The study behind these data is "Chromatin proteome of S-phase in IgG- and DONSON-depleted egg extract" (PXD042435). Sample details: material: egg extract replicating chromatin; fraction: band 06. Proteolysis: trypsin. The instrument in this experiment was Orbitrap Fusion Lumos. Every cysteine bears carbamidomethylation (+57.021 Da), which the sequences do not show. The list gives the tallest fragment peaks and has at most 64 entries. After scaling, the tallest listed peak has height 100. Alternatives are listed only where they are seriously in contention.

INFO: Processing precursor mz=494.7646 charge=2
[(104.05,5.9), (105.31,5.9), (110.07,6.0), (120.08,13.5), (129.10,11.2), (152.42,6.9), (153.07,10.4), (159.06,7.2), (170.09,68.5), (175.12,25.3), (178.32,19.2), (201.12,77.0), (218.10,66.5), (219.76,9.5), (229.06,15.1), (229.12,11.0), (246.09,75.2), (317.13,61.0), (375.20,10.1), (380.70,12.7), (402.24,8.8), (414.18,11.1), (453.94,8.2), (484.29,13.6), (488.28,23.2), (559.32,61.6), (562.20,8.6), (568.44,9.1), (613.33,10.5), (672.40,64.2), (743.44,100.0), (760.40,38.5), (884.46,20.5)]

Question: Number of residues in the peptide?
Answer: Number of residues: 9.

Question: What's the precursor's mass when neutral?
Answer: Mass (neutral) 987.515 Da, computed as (m/z − 1.00728) × 2.

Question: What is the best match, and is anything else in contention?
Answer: NMALAIAER, 0.99

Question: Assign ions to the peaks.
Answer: imm(M) (104.05) | y1 (175.12) | a2 (218.10) | b2-NH3 (229.06) | b2 (246.09) | b3 (317.13) | y3 (375.20) | y4 (488.28) | y5 (559.32) | y6 (672.40) | y7 (743.44)

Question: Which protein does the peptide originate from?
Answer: Nuclear pore complex protein Nup93 (nup93, Q7ZX96), residues 666 to 674.

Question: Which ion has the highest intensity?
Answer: mz=743.44; ion=y7; description=the last 7 residues (ALAIAER), charge 1+

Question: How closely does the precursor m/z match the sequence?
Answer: From the calculated m/z, 494.7659, an error of -2.5 ppm follows.

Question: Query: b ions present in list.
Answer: b2 and b3.